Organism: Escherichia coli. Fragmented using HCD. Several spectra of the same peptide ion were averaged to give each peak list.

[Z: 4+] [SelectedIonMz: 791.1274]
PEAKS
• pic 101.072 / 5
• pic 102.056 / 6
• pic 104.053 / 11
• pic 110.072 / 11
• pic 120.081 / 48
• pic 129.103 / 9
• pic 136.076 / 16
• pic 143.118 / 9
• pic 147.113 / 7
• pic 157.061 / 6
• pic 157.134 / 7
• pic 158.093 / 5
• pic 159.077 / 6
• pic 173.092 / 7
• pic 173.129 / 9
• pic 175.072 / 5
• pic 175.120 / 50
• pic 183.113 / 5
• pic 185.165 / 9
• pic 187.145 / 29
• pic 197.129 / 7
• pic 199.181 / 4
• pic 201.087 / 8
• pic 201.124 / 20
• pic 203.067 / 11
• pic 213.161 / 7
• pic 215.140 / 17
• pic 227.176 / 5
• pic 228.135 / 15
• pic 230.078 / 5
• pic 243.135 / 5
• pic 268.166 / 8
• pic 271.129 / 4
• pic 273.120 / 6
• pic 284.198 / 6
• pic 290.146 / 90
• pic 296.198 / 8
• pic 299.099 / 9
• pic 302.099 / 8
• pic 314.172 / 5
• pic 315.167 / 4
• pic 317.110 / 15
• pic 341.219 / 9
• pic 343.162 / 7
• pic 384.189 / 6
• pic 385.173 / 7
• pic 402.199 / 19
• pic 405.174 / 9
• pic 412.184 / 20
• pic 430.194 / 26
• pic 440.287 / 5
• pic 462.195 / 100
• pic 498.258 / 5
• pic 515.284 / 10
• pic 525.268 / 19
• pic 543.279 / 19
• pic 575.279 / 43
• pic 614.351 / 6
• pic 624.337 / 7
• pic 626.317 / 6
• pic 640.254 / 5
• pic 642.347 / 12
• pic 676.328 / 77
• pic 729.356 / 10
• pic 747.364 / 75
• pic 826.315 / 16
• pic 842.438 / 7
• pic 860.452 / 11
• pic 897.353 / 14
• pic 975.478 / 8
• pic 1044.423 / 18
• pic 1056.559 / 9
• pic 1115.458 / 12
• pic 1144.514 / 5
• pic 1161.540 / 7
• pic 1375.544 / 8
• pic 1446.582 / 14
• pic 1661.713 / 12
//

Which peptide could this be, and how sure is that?
SDGGLLVTLAEMAFAGHC(+57.02)GIDADIATLGDDR, probability 99%

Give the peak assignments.
175.12 [y1], 290.15 [y2], 405.17 [y3], 462.20 [y4], 575.28 [y5], 676.33 [y6], 747.36 [y7], 860.45 [y8], 975.48 [y9], 1161.54 [y11], 203.07 [b2], 317.11 [b4], 430.19 [b5], 543.28 [b6], 642.35 [b7], 1056.56 [b11], 158.09 [y1-NH3], 273.12 [y2-NH3], 729.36 [y7-H2O], 842.44 [y8-H2O], 1144.51 [y11-NH3], 299.10 [b4-H2O], 412.18 [b5-H2O], 525.27 [b6-H2O], 624.34 [b7-H2O], 175.07 [a2], 402.20 [a5], 515.28 [a6], 614.35 [a7], 173.09 [int(AT)], 173.13 [int(VT-CO)], 183.11 [int(VT-H2O)], 185.17 [int(LV-CO)], 187.15 [int(TL-CO)], 197.13 [int(TL-H2O)], 199.18 [int(LL-CO)], 201.09 [int(AE)], 201.12 [int(VT)], 213.16 [int(LV)], 215.14 [int(TL)], 227.18 [int(LL)], 228.14 [int(GGL)], 230.08 [int(DGG)], 284.20 [int(GLL)], 302.10 [int(DAD)], 314.17 [int(LAE)], 341.22 [int(GGLL)], 343.16 [int(DGGL)], 102.06 [imm. E], 104.05 [imm. M], 110.07 [imm. H], 120.08 [imm. F]